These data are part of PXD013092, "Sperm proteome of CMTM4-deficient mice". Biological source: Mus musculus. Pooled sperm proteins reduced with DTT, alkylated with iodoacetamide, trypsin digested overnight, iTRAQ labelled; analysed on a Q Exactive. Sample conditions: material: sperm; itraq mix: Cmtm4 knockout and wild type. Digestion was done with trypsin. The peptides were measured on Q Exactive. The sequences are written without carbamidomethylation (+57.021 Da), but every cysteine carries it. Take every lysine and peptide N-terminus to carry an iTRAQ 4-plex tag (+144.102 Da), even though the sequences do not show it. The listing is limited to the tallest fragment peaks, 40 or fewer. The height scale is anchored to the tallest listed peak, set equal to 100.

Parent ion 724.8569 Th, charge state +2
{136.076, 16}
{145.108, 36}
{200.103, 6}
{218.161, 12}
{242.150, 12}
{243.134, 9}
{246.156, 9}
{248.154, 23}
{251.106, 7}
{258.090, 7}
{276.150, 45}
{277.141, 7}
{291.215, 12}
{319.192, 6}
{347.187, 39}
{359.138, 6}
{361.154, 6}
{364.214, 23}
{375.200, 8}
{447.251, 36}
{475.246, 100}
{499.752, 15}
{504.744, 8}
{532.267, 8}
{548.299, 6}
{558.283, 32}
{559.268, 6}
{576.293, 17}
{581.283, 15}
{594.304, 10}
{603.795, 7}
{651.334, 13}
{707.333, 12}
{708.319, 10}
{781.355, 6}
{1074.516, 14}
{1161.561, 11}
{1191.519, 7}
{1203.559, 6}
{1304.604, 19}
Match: TEHRPCTYQL
Reliability: tentative, 60%
Labelled peaks: imm Y = 136.076, whole tag = 145.108, a1 = 218.161, y2-H2O = 242.150, y2-NH3 = 243.134, b1 = 246.156, b2 = 375.200, b7-H2O++ = 504.744, b4-NH3 = 651.334, y6 = 781.355, y8 = 1074.516, y9 = 1203.559